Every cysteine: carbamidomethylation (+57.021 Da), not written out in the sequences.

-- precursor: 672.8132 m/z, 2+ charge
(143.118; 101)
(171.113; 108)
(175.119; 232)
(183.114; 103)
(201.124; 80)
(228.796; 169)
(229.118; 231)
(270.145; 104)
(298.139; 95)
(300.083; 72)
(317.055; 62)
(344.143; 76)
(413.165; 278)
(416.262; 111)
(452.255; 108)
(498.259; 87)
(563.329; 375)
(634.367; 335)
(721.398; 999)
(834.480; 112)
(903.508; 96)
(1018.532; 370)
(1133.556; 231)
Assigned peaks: y6 721.40, y4 563.33, y9-H3PO4 1018.53, y5 634.37, b4-H3PO4 413.17, y1 175.12, b2 229.12, y10-H3PO4 1133.56, y7 834.48, y3 416.26, y8-H3PO4²⁺ 452.26, y8-H3PO4 903.51, a2 201.12, b3 344.14
Peptide candidates:
#1 IDDS(+79.97)LSAFQLR - secure
Modified residues: phosphorylation on S4
Molecular formula: C55H90N15O22P
Calculated monoisotopic mass: 1343.6122 Da
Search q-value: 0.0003
From protein: Potassium channel domain-containing protein (twk-2, A0A2X0RDZ3)
Position in protein: 438-448
Protein's organism: Caenorhabditis elegans
Order not fixed by the main ion series: I1-D2, Q9-L10

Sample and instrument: Sample species: Caenorhabditis elegans. Sample conditions: material: whole animals, neuronal proteins labelled by TurboID; genotype: pan-neuronal pkc-1(A160E) gain of function; pan-neuronal TurboID; time: young adult; extract: streptavidin-enriched proteins, phosphopeptides. Digestion: trypsin. The spectra come from Q Exactive HF, and fragmentation was by HCD.